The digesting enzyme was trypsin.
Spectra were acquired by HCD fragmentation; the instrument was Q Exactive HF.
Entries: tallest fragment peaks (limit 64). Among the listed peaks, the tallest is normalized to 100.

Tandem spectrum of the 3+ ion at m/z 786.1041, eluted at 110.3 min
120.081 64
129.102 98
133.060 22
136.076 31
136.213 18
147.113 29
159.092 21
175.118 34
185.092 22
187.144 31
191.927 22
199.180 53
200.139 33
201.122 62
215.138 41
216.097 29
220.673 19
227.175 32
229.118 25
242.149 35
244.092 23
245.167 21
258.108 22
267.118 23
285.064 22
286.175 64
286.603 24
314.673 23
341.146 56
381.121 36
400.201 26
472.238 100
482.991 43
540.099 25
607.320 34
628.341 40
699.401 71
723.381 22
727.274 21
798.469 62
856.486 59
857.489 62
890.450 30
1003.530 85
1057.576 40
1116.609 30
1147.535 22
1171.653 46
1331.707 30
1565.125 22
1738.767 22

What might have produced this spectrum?
#1 LLQDHPWLLSQNLVVKPDQL - confident

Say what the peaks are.
y4+ 472.238, y6+ 699.401, y7+ 798.469, b2+ 227.175, b5+ 607.320, b7+ 890.450, b8+ 1003.530, b9+ 1116.609, b11+ 1331.707, b12++ 723.381, y2-H2O+ 242.149, a2+ 199.180, int. PDQ 341.146, imm. W 159.092

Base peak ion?
m/z 472.238, ion y4+, the last 4 residues (PDQL), charge 1+.